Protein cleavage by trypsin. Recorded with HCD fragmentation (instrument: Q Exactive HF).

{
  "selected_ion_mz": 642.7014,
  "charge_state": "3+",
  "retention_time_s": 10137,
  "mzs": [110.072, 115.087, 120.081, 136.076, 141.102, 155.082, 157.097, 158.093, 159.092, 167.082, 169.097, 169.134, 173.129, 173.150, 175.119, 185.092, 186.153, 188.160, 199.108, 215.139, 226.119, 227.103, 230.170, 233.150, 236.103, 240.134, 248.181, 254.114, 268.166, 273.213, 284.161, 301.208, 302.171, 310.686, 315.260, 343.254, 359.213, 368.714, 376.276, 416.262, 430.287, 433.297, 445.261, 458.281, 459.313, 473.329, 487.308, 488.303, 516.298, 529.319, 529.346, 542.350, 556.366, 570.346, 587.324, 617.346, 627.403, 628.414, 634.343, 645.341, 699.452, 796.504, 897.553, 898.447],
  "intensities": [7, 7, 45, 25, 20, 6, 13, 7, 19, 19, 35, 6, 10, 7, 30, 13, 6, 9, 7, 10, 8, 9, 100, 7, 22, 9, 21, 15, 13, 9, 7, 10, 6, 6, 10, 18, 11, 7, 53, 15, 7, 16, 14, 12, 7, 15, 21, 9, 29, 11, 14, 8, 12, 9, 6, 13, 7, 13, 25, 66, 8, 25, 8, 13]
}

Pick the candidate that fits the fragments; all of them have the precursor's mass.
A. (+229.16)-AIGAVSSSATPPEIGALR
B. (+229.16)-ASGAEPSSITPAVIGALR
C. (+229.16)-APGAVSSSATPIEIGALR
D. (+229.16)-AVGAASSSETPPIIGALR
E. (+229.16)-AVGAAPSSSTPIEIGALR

B; (+229.16)-ASGAEPSSITPAVIGALR.

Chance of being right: 99%
Fragment matches: {"y1-NH3": 158.09, "y1": 175.12, "cleaved tag": 230.17, "int. PAV": 268.17, "a1": 273.21, "int. SIT-H2O": 284.16, "b1": 301.21, "int. SIT": 302.17, "y4": 416.26, "b3": 445.26, "a4": 488.30, "b4": 516.30, "y5": 529.35, "a5": 617.35, "y6": 628.41, "b5": 645.34, "y7": 699.45, "y8": 796.50, "y9": 897.55, "b8-H2O": 898.45}